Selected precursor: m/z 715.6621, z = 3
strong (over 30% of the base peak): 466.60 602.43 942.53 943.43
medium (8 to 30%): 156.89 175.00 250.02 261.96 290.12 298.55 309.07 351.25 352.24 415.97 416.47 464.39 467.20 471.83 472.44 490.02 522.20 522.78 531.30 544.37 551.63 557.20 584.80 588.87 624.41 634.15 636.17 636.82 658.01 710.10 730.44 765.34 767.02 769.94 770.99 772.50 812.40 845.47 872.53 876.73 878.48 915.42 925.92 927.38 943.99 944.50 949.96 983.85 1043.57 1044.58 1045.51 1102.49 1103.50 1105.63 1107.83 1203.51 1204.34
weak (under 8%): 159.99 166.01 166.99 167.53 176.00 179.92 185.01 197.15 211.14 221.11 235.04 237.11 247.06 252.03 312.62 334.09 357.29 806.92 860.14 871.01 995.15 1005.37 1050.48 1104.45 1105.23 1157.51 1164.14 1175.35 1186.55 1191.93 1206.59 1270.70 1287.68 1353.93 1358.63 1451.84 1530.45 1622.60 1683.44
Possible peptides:
  [Carbamidomethyl]-RHIC[Carbamidomethyl]FSGQC[Carbamidomethyl]PDQADLQR | 55%
  RH[Carbamidomethyl]IC[Carbamidomethyl]FSGQC[Carbamidomethyl]PDQADLQR | 30%
Positional isomers that this scan does not fully resolve.
Labelled peaks (best match):
ion	m/z
y4	531.30
y6	730.44
y7	845.47
y8	942.53
y8^2+	471.83
y9	1102.49
y11	1287.68
b2	351.25
b3	464.39
b4	624.41
b4^2+	312.62
b7	915.42
b8	1043.57
b8^2+	522.20
b9	1203.51
b12^2+	772.50
b16^3+	658.01
b9-NH3	1186.55
b11-H2O^3+	466.60
y5 or b9^2+	602.43
parent-H2O^3+	710.10
y8 iso1	943.43
b8 iso1	1044.58
y9 iso1	1103.50
b9 iso1	1204.34

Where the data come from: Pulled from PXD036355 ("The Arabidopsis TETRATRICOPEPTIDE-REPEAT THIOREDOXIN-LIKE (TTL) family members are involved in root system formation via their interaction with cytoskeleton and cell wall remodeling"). Organism of origin: Arabidopsis thaliana. Sample details: material: seedlings (2-week-old); extract: anti-GFP immunoprecipitate. The protein sample was treated with trypsin for digestion. Mass spectrometer used: Orbitrap Fusion. Fragments were measured at unit resolution, so match them within 0.5 m/z.